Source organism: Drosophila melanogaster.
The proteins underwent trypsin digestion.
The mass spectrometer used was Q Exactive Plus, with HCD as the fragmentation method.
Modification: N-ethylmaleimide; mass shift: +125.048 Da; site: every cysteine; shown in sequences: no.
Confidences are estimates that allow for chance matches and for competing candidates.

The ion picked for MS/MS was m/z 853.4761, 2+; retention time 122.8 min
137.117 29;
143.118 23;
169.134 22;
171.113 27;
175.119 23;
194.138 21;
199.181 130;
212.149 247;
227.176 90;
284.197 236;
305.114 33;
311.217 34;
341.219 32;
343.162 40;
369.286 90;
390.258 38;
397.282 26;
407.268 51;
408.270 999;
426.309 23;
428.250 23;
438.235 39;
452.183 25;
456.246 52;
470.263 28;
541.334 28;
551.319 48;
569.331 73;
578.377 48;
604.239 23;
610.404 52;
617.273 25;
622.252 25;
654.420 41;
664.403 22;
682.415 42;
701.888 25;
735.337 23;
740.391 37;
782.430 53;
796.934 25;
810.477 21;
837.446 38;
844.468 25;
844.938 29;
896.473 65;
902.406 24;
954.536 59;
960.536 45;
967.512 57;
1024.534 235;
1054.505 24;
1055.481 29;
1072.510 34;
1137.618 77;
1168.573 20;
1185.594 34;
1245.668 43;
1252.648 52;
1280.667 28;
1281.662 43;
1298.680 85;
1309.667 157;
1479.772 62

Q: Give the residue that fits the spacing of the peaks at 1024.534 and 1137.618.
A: Gap 113.084: leucine or isoleucine (L/I), residue mass 113.084.

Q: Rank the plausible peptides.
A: {"ILGLGDLGANGM(ox)GIPVGK(+8)": "99%"}

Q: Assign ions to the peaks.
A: 212.149: y2; 311.217: y3; 408.270: y4; 578.377: y6; 782.430: y8; 896.473: y9; 967.512: y10; 1024.534: y11; 1137.618: y12; 1252.648: y13; 1309.667: y14; 1479.772: y16; 740.391: y16²⁺; 796.934: y17²⁺; 227.176: b2; 284.197: b3; 397.282: b4; 569.331: b6; 682.415: b7; 810.477: b9; 1185.594: b13; 1298.680: b14; 137.117: y1-H2O; 194.138: y2-H2O; 390.258: y4-H2O; 960.536: y11-CH4SO; 1245.668: y14-CH4SO; 551.319: b6-H2O; 664.403: b7-H2O; 1168.573: b13-NH3; 1280.667: b14-H2O; 1281.662: b14-NH3; 199.181: a2; 369.286: a4; 541.334: a6; 654.420: a7; 844.468: precursor-H2O²⁺; 143.118: LG-CO internal; 171.113: LG internal; 341.219: LGLG internal; 343.162: GLGD internal

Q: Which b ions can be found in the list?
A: b2, b3, b4, b6, b7, b9, b13 and b14.

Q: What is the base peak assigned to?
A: The ion y4 accounts for m/z 408.270: the last 4 residues (PVGK), charge 1+.